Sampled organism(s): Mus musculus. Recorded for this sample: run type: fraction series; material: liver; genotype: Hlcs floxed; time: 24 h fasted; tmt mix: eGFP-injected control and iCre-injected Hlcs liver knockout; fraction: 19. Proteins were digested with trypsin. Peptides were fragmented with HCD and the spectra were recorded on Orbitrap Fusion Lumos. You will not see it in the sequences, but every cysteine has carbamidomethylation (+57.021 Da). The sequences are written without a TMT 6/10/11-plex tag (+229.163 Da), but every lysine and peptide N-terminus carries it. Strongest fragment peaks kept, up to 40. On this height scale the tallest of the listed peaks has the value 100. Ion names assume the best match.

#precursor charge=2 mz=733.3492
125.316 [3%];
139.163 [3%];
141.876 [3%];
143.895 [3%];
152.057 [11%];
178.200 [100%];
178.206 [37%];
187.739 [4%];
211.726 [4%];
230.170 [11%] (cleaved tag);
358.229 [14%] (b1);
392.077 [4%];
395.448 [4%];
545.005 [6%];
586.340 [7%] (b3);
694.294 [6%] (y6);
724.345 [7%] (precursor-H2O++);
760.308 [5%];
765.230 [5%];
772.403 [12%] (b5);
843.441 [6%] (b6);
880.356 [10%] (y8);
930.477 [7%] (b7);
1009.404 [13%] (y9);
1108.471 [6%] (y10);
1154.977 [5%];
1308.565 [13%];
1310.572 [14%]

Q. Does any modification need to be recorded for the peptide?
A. None to report.

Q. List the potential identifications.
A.
  QVEGEASCNSR (confidence 0.99)

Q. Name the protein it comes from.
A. Activator of 90 kDa heat shock protein ATPase homolog 2 (Ahsa2, Q8N9S3), residues 63 to 73.